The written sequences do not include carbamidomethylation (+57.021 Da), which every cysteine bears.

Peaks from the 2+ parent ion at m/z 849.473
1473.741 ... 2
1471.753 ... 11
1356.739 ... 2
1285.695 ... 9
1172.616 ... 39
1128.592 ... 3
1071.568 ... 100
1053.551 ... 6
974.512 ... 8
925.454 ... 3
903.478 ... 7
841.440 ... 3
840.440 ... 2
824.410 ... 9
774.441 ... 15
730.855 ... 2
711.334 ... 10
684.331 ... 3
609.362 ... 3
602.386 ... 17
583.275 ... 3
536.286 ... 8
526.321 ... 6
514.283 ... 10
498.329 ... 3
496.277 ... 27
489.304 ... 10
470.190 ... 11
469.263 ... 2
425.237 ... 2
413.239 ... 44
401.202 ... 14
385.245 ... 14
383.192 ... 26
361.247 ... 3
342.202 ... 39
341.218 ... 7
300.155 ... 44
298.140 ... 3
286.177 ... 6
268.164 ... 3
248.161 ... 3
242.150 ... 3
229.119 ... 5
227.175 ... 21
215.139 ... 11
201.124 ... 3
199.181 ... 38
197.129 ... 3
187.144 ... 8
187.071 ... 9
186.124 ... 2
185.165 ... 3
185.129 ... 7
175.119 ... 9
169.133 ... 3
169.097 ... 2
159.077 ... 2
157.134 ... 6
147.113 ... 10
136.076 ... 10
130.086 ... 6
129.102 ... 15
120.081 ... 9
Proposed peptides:
  IIDALTPAEGDIQLTK	99%
Mods: none; Elemental formula: C75H128N18O26; Bonds covered: 13 of 15; From protein: isochorismatase (MXAN_3644, Q1D692); Neutral mass: 1696.931 Da; Order taken from the database: G10-D11
Peak assignments: 147.113 [y1], 248.161 [y2], 361.247 [y3], 489.304 [y4], 602.386 [y5], 774.441 [y7], 903.478 [y8], 974.512 [y9], 1071.568 [y10], 536.286 [y10 2+], 1172.616 [y11], 1285.695 [y12], 1356.739 [y13], 1471.753 [y14], 227.175 [b2], 342.202 [b3], 413.239 [b4], 526.321 [b5], 129.102 [y1-H2O], 130.086 [y1-NH3], 1053.551 [y10-H2O], 609.362 [b6-H2O], 199.181 [a2], 385.245 [a4], 498.329 [a5], 157.134 [internal AL-CO], 159.077 [internal DA-CO], 169.097 [internal PA], 185.129 [internal AL], 187.071 [internal DA], 187.144 [internal LT-CO], 197.129 [internal LT-H2O], 201.124 [internal ID-CO], 215.139 [internal LT], 229.119 [internal ID], 242.150 [internal IQ], 268.164 [internal ALT-H2O], 286.177 [internal ALT], 298.140 [internal PAE], 300.155 [internal IDA], 401.202 [internal DALT], 470.190 [internal PAEGD], 583.275 [internal PAEGDI]

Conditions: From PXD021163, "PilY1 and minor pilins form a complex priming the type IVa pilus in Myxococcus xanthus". The specimen is from Myxococcus xanthus DK 1622. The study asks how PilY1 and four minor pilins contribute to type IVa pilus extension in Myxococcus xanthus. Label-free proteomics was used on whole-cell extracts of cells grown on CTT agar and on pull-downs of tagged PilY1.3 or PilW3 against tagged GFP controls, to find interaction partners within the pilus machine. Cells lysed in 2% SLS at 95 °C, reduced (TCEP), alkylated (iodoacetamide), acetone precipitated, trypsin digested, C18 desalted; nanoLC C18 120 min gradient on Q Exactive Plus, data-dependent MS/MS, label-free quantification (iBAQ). For digestion, trypsin was used.